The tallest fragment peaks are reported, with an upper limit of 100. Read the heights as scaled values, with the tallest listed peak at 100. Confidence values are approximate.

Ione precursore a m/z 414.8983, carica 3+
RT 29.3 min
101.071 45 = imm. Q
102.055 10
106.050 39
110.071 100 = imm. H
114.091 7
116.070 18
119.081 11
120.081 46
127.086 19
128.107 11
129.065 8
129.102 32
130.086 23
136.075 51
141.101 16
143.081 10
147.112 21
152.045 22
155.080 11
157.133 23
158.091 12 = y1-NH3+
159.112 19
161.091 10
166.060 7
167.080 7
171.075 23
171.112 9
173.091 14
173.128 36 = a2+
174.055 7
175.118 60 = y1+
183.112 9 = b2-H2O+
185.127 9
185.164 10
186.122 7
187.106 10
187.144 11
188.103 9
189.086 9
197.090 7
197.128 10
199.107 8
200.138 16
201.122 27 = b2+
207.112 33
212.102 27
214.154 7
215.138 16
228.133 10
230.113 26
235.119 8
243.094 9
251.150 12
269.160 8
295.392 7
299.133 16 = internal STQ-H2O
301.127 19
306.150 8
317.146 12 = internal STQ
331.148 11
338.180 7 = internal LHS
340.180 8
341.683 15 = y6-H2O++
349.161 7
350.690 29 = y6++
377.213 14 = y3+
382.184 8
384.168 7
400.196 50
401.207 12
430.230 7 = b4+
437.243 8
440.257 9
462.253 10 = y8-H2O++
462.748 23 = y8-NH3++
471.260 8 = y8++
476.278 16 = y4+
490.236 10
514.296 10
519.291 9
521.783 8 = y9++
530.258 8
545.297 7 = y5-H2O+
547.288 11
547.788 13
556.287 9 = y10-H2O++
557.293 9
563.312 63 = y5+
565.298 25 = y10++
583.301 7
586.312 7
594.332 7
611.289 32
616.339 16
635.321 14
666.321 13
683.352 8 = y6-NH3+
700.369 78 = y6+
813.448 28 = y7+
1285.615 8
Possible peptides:
#1 ISTQLHSVTTR (0.99)
Mods: none
Elemental formula: C52H91N17O18
Precursor error: +0.2 ppm
Intensity explained: 39%
Backbone bonds with an ion: 9 of 10
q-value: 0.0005
Precursor neutral mass: 1241.673 Da
Residues whose order the peaks leave open: none

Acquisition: Cleaved with trypsin. The instrument in this experiment was Q Exactive; ions were fragmented by HCD.